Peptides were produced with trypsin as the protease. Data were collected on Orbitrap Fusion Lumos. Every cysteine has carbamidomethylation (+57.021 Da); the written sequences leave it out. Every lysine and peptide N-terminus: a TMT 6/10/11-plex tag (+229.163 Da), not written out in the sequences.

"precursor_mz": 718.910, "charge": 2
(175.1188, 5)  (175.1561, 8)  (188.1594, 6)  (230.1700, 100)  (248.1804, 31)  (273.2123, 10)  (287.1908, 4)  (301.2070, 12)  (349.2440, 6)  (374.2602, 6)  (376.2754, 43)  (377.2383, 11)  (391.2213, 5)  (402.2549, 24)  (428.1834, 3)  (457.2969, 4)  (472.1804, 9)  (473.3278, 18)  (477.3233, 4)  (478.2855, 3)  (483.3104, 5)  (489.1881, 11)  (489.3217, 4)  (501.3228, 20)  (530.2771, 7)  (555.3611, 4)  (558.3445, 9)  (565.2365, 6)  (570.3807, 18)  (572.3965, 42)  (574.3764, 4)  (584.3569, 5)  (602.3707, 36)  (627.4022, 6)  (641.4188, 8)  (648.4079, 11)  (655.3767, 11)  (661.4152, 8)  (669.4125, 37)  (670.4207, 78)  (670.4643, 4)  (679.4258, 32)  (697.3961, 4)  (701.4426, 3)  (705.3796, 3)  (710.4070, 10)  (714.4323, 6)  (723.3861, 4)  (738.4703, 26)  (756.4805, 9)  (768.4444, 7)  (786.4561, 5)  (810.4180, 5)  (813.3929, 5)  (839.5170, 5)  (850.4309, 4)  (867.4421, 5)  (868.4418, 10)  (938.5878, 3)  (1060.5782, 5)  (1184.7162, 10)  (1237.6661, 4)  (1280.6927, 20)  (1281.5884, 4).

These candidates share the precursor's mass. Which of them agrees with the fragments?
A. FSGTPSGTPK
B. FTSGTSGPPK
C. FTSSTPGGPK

B = FTSGTSGPPK. A count of matched b and y ions gives 5 for A, 11 for B and 5 for C.

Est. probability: 99%
Matched peaks:
* 230.1700 = tag ion
* 349.2440 = a1
* 376.2754 = y1
* 377.2383 = b1
* 473.3278 = y2
* 478.2855 = b2
* 570.3807 = y3
* 627.4022 = y4
* 705.3796 = b5-H2O
* 714.4323 = y5
* 723.3861 = b5
* 810.4180 = b6
* 867.4421 = b7
* 1060.5782 = y9